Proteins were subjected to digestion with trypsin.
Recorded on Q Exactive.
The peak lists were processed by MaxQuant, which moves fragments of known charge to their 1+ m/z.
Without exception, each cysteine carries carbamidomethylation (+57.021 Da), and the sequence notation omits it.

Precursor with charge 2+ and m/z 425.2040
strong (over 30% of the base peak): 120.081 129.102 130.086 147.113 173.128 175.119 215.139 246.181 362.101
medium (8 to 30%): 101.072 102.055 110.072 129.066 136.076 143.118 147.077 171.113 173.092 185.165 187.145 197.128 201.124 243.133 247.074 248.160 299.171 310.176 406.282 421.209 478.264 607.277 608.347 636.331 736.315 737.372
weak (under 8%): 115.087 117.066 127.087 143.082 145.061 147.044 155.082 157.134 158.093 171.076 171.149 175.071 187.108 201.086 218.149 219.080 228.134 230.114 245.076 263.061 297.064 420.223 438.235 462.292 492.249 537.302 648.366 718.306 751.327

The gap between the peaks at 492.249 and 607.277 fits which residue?
The residue mass of aspartate (D) is 115.027, which matches the gap of 115.028.

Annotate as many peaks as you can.
y1	147.113
y2	246.181
y4	492.249
y5	607.277
y6	736.315
b2	243.133
y1-H2O	129.102
y1-NH3	130.086
y6-H2O	718.306
a2	215.139
int. DMD	362.101
E immonium	102.055

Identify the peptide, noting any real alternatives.
LEDMDVK [0.99]

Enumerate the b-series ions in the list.
b2.

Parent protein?
4-hydroxy-3-methylbut-2-enyl diphosphate reductase, chloroplastic (ISPH, Q94B35), residues 160 to 166; number of other genes with the same peptide: 2.

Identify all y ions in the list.
y1, y2, y4, y5 and y6.

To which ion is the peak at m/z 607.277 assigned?
What appears at m/z 607.277 is y5, namely the last 5 residues (DMDVK), charge 1+.